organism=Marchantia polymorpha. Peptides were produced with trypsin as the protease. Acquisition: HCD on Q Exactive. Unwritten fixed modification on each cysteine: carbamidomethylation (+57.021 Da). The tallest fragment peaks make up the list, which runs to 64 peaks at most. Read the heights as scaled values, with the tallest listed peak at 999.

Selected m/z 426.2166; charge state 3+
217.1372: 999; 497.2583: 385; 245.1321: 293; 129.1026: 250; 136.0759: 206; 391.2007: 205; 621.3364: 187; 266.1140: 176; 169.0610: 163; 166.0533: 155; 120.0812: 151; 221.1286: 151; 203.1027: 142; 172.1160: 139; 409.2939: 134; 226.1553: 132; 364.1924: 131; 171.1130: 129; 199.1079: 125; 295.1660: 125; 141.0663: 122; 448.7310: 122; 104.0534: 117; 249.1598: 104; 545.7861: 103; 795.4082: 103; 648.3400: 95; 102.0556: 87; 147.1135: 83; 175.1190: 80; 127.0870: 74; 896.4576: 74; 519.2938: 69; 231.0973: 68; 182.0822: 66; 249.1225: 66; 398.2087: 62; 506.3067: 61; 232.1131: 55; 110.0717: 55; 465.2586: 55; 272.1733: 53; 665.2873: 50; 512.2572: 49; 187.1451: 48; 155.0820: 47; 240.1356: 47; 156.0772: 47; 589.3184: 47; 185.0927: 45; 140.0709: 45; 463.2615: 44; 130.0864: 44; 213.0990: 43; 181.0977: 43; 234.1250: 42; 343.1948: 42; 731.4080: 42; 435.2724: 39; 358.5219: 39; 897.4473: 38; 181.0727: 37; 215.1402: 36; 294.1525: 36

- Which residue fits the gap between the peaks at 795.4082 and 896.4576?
  That is a gap of 101.0494, so it matches threonine (T) (residue mass 101.0477).

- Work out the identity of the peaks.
  * 166.0533 = y1
* 294.1525 = y2
* 391.2007 = y3
* 519.2938 = y4
* 648.3400 = y5
* 795.4082 = y6
* 398.2087 = y6 2+
* 896.4576 = y7
* 448.7310 = y7 2+
* 497.2583 = y8 2+
* 545.7861 = y9 2+
* 364.1924 = y9 3+
* 731.4080 = y6-CH4SO
* 465.2586 = y8-CH4SO 2+
* 169.0610 = b2-H2O
* 266.1140 = b3-H2O
* 102.0556 = a1
* 104.0534 = immonium M
* 120.0812 = immonium F

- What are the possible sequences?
  * EGPPTFEKPKM[+15.9949], 90%